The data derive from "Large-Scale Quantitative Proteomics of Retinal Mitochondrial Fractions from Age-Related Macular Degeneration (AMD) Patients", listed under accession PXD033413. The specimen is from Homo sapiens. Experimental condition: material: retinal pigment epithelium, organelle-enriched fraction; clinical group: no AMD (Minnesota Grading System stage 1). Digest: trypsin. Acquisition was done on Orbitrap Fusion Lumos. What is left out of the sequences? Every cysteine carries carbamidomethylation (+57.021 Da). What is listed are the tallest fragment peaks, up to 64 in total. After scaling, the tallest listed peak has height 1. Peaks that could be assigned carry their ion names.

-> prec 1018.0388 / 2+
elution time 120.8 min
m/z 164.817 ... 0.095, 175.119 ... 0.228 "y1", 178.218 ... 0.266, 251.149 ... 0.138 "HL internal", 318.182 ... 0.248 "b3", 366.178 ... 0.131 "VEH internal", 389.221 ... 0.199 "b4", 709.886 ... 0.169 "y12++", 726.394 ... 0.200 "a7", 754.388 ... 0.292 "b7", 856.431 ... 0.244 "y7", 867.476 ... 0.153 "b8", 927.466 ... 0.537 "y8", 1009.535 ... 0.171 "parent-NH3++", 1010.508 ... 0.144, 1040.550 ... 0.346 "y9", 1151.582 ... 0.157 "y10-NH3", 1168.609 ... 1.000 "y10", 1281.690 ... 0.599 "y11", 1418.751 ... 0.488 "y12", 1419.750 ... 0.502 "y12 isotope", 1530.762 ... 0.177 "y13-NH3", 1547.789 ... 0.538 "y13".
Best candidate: LFGAVEHLQLANSYGLFR
Confidence: 0.99
Precursor mass error: -2.8 ppm | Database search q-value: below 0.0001 | Species: Homo sapiens | Neutral mass: 2034.063 Da | Residues the ladder does not order: L1-G3, N12-F17